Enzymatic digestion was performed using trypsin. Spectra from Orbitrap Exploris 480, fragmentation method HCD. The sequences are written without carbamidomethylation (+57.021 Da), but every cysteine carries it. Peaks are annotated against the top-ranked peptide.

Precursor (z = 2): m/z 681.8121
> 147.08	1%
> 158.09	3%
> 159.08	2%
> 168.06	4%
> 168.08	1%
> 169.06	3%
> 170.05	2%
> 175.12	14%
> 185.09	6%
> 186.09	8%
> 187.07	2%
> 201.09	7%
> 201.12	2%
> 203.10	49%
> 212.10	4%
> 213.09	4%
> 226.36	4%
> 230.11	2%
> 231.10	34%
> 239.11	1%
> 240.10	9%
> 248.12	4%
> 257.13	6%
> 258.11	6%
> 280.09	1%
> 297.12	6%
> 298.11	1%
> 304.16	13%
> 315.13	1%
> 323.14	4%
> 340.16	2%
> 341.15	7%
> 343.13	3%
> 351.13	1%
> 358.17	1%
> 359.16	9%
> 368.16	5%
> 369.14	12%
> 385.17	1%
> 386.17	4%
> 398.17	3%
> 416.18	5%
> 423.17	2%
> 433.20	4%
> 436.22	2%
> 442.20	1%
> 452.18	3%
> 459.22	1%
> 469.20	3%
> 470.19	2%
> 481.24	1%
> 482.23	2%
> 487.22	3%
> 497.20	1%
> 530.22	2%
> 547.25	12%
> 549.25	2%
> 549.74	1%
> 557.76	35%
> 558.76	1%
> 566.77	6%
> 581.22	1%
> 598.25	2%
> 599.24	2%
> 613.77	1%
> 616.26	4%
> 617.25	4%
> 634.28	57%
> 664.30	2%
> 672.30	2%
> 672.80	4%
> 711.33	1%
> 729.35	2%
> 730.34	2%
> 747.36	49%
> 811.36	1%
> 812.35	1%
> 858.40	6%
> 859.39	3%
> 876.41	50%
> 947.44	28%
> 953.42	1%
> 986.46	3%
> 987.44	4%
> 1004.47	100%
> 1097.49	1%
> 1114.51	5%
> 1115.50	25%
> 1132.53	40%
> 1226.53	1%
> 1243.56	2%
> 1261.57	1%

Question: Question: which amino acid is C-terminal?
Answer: R, that is, arginine.

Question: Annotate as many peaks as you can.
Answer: y1-NH3 = 158.09; y1 = 175.12; internal-QG = 186.09; internal-AE = 201.09; internal-LS = 201.12; a2 = 203.10; b2-H2O = 213.09; internal-EQ-CO = 230.11; b2 = 231.10; internal-EQ-H2O = 240.10; internal-QGA = 257.13; internal-EQ = 258.11; internal-EQG-H2O = 297.12; y2 = 304.16; internal-EQG = 315.13; b3-H2O = 341.15; b3 = 359.16; internal-EQGA = 386.17; b4-H2O = 398.17; b4 = 416.18; y3 = 433.20; a5 = 459.22; b5-H2O = 469.20; b5-NH3 = 470.19; b5 = 487.22; y4-NH3 = 530.22; y4 = 547.25; y10-H2O^2+ = 557.76; y10^2+ = 566.77; b6-H2O = 598.25; b6 = 616.26; y5-NH3 = 617.25; y5 = 634.28; precursor-H2O^2+ = 672.80; b7-H2O = 711.33; b7 = 729.35; y6-NH3 = 730.34; y6 = 747.36; y7-H2O = 858.40; y7 = 876.41; y8 = 947.44; y9-H2O = 986.46; y9-NH3 = 987.44; y9 = 1004.47; y10-H2O = 1114.51; y10-NH3 = 1115.50; y10 = 1132.53; y11-H2O = 1243.56; y11 = 1261.57

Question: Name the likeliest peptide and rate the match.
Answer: TEQGAELSNEER
Probability: 0.99

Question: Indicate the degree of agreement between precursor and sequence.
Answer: Compared with the calculated m/z (681.8102), the error amounts to +2.7 ppm.

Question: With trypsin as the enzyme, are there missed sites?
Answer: The peptide contains none.

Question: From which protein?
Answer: 14-3-3 protein theta (YWHAQ, P27348), residues 30 to 41 (shared; other genes: 1).

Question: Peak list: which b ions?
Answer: b2, b3, b4, b5, b6 and b7.